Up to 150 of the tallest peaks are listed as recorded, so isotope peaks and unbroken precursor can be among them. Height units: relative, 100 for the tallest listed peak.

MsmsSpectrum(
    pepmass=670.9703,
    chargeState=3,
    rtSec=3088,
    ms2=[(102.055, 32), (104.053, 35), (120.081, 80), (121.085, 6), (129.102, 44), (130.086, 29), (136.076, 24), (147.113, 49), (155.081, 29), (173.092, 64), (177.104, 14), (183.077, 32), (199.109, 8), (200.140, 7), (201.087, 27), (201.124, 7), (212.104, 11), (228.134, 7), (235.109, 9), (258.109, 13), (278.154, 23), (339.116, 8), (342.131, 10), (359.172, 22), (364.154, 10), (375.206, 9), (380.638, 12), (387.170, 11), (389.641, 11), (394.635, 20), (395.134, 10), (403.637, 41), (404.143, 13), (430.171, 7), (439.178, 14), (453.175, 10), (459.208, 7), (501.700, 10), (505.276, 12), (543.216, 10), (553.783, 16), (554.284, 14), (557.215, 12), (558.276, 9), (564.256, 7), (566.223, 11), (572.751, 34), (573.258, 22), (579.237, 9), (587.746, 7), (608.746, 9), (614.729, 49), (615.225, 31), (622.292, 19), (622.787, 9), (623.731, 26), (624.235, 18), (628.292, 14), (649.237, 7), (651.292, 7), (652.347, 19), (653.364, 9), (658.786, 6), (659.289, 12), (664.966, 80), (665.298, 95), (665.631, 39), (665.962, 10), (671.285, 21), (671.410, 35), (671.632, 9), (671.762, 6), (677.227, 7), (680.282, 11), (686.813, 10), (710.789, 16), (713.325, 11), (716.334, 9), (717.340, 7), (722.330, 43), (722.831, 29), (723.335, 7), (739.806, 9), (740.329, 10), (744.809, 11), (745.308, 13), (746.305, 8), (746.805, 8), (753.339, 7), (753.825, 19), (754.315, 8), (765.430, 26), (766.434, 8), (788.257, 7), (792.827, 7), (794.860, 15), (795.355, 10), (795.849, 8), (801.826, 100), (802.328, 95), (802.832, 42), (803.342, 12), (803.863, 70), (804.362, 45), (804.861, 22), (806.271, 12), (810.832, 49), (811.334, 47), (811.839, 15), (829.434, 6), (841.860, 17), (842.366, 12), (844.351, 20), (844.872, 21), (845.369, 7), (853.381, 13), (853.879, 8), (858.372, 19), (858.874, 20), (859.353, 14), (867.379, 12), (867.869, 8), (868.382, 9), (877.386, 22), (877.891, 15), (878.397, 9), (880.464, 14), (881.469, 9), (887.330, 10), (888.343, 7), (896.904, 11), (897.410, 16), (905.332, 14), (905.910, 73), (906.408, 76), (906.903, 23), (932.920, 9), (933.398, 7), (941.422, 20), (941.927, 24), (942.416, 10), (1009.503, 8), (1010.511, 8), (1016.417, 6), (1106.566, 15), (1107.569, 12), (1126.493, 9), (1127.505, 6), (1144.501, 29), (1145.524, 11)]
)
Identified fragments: {"147.113": "y1 +K", "278.154": "y2 +M", "505.276": "y4 +NL", "652.347": "y5 +F", "765.430": "y6 +L", "880.464": "y7 +D", "1009.503": "y8 +E", "1106.566": "y9 +P", "553.783": "y9^2", "686.813": "y11^2 +E(k)V", "722.330": "y12^2 +A", "803.863": "y13^2 +Y", "877.386": "y14^2 +F", "905.910": "y15^2 +G", "941.422": "y16^2 +A", "201.087": "b2 +EA", "258.109": "b3 +G", "806.271": "b7", "905.332": "b8 +V", "129.102": "y1-H2O", "130.086": "y1-NH3", "713.325": "y12-H2O^2", "794.860": "y13-H2O^2", "896.904": "y15-H2O^2", "897.410": "y15-NH3^2", "932.920": "y16-NH3^2", "183.077": "b2-H2O", "387.170": "b4-H2O", "788.257": "b7-H2O", "887.330": "b8-H2O", "102.055": "a1", "173.092": "a2", "664.966": "precursor-H2O^3", "200.140": "int. NL-CO", "228.134": "int. NL", "235.109": "int. YA", "342.131": "int. PED", "359.172": "int. NLM", "104.053": "imm M", "120.081": "imm F", "136.076": "imm Y", "121.085": "imm F+i", "554.284": "y9^2+i", "665.298": "precursor-H2O^3+i", "665.631": "precursor-H2O^3+2i", "665.962": "precursor-H2O^3+3i", "722.831": "y12^2+i", "723.335": "y12^2+2i", "766.434": "y6+i", "795.355": "y13-H2O^2+i", "804.362": "y13^2+i", "804.861": "y13^2+2i", "877.891": "y14^2+i", "878.397": "y14^2+2i", "881.469": "y7+i", "906.408": "y15^2+i", "906.903": "y15^2+2i", "941.927": "y16^2+i", "1010.511": "y8+i", "1107.569": "y9+i"}
ID: EAGFYAEVPEDLFNLMK with a potassium ion in place of a proton (+37.956 Da) (unlocalised) (good, 90%)
Protein: Small ribosomal subunit protein uS15 (rps15, Q6LWX5)
Taxon: Methanococcus maripaludis

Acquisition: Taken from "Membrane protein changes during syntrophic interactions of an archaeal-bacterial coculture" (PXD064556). Organisms in this study: Nitratidesulfovibrio vulgaris str. Hildenborough and Methanococcus maripaludis S2. Recorded for this sample: treatment: monoculture; material: whole cells; medium: CCMA medium, anaerobic, 37 °C; time: stationary phase. The digest was prepared with trypsin. Instrument: Orbitrap Exploris 480 (fragmentation by HCD).